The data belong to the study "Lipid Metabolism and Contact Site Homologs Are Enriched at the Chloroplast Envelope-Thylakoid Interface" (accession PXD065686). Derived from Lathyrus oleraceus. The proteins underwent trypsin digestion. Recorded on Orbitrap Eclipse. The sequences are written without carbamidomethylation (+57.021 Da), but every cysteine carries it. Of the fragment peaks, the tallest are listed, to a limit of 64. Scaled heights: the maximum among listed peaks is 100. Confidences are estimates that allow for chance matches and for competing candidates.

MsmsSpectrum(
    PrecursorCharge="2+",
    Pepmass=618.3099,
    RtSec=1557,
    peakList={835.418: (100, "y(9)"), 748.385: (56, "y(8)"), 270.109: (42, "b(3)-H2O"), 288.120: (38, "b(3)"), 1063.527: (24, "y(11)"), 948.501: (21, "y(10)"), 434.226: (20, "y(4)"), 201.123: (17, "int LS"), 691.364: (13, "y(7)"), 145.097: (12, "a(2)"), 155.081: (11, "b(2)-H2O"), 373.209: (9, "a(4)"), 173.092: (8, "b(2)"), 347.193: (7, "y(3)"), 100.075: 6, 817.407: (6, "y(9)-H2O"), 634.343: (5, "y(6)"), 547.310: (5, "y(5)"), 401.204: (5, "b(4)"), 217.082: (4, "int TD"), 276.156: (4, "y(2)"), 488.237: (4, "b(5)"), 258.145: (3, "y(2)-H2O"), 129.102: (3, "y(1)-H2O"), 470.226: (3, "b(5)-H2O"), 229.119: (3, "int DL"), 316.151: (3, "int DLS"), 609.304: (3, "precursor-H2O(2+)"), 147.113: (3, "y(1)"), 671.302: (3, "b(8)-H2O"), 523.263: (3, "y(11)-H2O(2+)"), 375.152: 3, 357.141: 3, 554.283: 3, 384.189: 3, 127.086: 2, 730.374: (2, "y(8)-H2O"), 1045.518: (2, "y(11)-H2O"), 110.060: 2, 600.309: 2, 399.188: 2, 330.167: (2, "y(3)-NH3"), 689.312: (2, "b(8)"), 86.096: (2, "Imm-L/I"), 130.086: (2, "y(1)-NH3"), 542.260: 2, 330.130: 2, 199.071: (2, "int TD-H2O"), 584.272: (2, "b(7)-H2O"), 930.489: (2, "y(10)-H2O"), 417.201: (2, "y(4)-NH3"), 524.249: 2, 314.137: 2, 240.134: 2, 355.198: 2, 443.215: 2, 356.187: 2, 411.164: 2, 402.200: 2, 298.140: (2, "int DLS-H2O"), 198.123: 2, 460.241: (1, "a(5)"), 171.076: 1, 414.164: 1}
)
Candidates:
* ATDLSGGSISAEK: 99%
Modifications: none; Formula: C50H86N14O22; Theoretical neutral mass: 1234.6041 Da; Precursor mass error: +0.9 ppm; Share of listed intensity explained: 91%; Bond coverage: 11 of 12; Protein match: Methyltransferase (KIW84_050386, A0A9D4WL31); Taxon: Pisum sativum; Order taken from the database: A1-T2